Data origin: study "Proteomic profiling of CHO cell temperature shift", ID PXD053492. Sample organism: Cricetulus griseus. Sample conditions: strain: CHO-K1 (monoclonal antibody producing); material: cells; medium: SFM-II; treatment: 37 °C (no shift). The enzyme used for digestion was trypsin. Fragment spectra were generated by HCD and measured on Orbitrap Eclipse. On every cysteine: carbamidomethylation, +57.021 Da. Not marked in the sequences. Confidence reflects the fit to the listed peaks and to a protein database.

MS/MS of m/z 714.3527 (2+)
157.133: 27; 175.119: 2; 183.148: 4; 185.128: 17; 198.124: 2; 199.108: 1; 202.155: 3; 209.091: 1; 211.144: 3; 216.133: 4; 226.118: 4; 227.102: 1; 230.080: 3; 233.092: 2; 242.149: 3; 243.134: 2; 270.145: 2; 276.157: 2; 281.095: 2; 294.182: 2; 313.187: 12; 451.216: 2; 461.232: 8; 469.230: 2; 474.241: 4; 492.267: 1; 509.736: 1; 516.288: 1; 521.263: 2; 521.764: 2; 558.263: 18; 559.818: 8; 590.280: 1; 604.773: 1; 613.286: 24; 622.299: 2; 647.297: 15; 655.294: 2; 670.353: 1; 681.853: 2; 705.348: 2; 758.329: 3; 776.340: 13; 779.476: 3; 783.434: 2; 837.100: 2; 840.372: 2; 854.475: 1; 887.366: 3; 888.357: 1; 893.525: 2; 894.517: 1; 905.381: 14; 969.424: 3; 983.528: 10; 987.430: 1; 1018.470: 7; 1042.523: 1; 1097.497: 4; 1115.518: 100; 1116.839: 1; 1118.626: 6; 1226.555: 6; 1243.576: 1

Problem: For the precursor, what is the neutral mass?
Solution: Computed: 1426.691 Da. Method: (m/z − 1.00728) × 2.

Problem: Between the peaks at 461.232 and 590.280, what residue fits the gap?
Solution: The spacing of 129.048 matches glutamate (E), whose residue mass is 129.043.

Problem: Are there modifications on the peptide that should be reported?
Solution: No reportable modification.

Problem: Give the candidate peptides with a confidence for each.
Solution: ALQPLEEGEGQEK (99%)

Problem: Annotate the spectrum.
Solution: [(1115.518, "y10"), (157.133, "a2"), (613.286, "y11-18(2+)"), (558.263, "y10(2+)"), (185.128, "b2"), (647.297, "y6"), (905.381, "y8"), (776.340, "y7"), (313.187, "b3"), (461.232, "y4"), (1018.470, "y9"), (1226.555, "y11-17"), (183.148, "int PL-28"), (226.118, "int QP"), (211.144, "int PL"), (242.149, "int LQ"), (758.329, "y7-18"), (887.366, "y8-18"), (243.134, "int LE"), (469.230, "int PLEE"), (655.294, "int PLEEGE"), (276.157, "y2"), (705.348, "precursor-18(2+)"), (198.124, "int QP-28"), (1243.576, "y11"), (590.280, "y5"), (509.736, "y9(2+)"), (888.357, "y8-17")]

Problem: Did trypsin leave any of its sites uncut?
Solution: No, none.

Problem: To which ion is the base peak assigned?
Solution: At m/z 1115.518 the ion is y10, which denotes the last 10 residues (PLEEGEGQEK), charge 1+.

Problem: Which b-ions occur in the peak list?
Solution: b2 and b3.